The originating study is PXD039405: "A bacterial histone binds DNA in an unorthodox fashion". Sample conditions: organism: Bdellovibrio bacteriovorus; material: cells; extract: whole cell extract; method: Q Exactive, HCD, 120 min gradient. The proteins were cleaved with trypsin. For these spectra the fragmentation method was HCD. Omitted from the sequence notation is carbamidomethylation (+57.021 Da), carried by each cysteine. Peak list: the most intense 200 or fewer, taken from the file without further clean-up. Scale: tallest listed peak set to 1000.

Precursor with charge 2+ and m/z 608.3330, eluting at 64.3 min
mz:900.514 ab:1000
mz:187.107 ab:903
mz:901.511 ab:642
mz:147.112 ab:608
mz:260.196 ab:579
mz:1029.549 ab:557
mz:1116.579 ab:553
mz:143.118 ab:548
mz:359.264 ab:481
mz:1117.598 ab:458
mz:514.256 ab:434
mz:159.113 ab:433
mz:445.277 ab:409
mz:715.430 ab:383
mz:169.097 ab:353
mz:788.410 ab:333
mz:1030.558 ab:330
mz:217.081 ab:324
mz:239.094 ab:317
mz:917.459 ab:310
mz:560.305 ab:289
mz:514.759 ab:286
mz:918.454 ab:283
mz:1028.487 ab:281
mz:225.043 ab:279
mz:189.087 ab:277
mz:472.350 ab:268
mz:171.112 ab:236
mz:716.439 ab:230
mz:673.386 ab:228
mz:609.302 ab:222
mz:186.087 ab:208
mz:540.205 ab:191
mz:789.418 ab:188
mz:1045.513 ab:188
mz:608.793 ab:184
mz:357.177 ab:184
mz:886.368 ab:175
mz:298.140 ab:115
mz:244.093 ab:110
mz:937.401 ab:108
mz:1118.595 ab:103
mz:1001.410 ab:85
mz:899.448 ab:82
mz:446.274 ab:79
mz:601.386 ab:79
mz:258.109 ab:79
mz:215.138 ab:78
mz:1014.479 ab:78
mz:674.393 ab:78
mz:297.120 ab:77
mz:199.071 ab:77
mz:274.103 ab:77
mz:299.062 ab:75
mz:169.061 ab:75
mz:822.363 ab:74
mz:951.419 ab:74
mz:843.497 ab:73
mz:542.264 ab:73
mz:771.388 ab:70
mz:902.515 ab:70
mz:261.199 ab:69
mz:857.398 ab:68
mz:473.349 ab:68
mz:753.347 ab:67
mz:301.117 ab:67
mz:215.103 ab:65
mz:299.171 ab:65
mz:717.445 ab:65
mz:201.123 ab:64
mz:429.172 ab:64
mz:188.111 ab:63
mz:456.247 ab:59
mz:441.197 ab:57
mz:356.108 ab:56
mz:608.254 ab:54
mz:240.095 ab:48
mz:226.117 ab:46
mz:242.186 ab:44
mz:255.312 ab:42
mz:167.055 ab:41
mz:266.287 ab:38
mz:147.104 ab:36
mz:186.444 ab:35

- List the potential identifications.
  VSEGQNEIVLK (very high)

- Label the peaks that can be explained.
  900.514 is y8; 187.107 is b2; 901.511 is y8 13C; 147.112 is y1; 260.196 is y2; 1029.549 is y9; 1116.579 is y10; 359.264 is y3; 159.113 is a2; 715.430 is y6; 169.097 is b2-H2O; 1030.558 is y9 13C; 217.081 is int SE; 189.087 is int SE-CO; 472.350 is y4; 716.439 is y6 13C; 186.087 is int GQ; 357.177 is int NEI; 298.140 is b3-H2O; 244.093 is int NE; 601.386 is y5; 199.071 is int SE-H2O; 274.103 is int SEG; 843.497 is y7; 902.515 is y8 13C2; 261.199 is y2 13C; 857.398 is b8; 473.349 is y4 13C; 717.445 is y6 13C2; 429.172 is int EGQN; 188.111 is b2 13C; 456.247 is int NEIV; 242.186 is y2-H2O
Likely also present: AVQEDLDGQIK, 2+, precursor 608.31. Ions: 171.112 is b2; 299.171 is b3; 445.277 is y4; 560.305 is y5; 673.386 is y6; 788.410 is y7; 917.459 is y8; 1045.513 is y9